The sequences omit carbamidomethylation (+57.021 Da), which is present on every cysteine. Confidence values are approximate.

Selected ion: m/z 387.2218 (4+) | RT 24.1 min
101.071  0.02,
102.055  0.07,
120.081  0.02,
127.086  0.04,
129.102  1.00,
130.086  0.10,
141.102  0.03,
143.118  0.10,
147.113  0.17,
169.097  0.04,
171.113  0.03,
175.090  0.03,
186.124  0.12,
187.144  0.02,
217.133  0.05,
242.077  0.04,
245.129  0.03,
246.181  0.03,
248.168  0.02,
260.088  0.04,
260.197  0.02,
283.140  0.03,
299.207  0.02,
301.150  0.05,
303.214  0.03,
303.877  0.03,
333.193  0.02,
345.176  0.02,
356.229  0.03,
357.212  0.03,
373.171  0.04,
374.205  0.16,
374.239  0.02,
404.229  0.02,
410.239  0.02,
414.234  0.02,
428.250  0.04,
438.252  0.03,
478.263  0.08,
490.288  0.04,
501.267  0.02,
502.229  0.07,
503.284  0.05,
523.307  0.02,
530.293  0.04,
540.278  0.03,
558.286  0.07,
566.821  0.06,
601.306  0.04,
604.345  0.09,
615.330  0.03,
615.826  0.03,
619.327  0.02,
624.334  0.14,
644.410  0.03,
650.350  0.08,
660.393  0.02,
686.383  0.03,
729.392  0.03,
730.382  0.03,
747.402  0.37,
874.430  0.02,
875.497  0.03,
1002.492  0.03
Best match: LGKDSGLKPFEQVK
Reliability: 0.99
Modifications: none | Calculated mass: 1544.8562 Da | Precursor error: +1.2 ppm | Bond coverage: 13 of 13 | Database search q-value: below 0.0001 | Protein match: Long-chain-fatty-acid--CoA ligase 1 (ACSL1, P33121) | Residues: 641-654 | Protein's organism: Homo sapiens | Order taken from the database: none
Matched peaks: y1-H2O 129.10 | y6 747.40 | y1 147.11 | y6++ 374.21 | y11++ 624.33 | internal-GK 186.12 | y1-NH3 130.09 | a2 143.12 | y13+++ 478.26 | y5 650.35 | internal-PFEQ 502.23 | b6 558.29 | immonium E 102.06 | y10++ 566.82 | internal-PF-CO 217.13 | y4 503.28 | internal-GKD 301.15 | internal-DSG 260.09 | internal-DSGL 373.17 | a6 530.29 | internal-DSG-H2O 242.08 | y2 246.18 | y7++ 438.25 | y3-NH3 357.21 | b2 171.11 | y11-NH3++ 615.83 | b3-H2O++ 141.10 | y3-H2O 356.23 | y11-H2O++ 615.33 | b6-H2O 540.28 | y7 875.50 | internal-PF 245.13 | y6-H2O 729.39 | y6-NH3 730.38 | immonium F 120.08 | immonium Q 101.07 | y9++ 523.31 | y3 374.24 | b5 501.27 | b3 299.21 | b4 414.23

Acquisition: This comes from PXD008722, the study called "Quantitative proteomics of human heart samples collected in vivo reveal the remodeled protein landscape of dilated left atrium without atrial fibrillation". The sample originates from Homo sapiens. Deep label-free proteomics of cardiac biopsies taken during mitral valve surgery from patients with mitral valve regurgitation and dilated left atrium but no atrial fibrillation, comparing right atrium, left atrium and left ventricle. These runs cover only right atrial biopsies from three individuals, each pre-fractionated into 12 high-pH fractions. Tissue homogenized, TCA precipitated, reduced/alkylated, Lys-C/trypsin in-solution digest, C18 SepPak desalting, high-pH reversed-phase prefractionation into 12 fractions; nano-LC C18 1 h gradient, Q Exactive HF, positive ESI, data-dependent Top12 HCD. Conditions of this sample: material: right atrium biopsy; clinical group: mitral valve regurgitation; fraction: 6. The protein sample was treated with trypsin for digestion. Ions fragmented via HCD.